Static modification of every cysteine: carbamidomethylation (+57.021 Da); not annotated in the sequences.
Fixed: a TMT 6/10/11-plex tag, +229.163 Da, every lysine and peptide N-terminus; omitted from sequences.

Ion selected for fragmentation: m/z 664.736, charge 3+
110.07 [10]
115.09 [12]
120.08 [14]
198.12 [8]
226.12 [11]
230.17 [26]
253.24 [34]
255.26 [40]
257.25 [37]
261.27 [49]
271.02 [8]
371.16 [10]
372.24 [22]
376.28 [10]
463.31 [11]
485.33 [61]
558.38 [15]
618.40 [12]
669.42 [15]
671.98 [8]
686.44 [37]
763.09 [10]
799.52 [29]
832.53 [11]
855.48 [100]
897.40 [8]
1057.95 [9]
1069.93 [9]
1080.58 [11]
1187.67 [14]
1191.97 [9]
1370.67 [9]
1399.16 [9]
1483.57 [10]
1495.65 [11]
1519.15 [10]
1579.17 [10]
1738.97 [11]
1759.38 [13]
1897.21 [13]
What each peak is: 376.28: y1 +K; 558.38: y3 +IS[Dehydrated]; 686.44: y5 +GA; 799.52: y6 +L; 372.24: b2 +AA; 485.33: b3 +L; 669.42: b5 +PS; 855.48: b7 +AD; 1080.58: b9 +PQ; 371.16: int. PSAD; 230.17: tag ion
Interpretation: AALPSADPQLLGAIS[Dehydrated]K - possible
Observed mass: 1991.186 Da

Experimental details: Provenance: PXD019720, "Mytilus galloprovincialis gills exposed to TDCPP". The sample was sourced from Mytilus galloprovincialis. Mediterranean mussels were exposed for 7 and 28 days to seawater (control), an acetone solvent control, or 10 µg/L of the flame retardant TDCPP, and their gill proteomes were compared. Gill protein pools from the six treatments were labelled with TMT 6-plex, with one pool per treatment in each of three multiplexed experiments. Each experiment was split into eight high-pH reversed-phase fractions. Sample details: run type: fraction series; material: gills; mixed conditions: control, solvent control (acetone) and TDCPP 10 µg/L at 7 and 28 days; extract: high pH reversed-phase peptide fraction; fraction: fraction 6. Digestion: trypsin. Tandem mass spectra were obtained on LTQ Orbitrap Elite.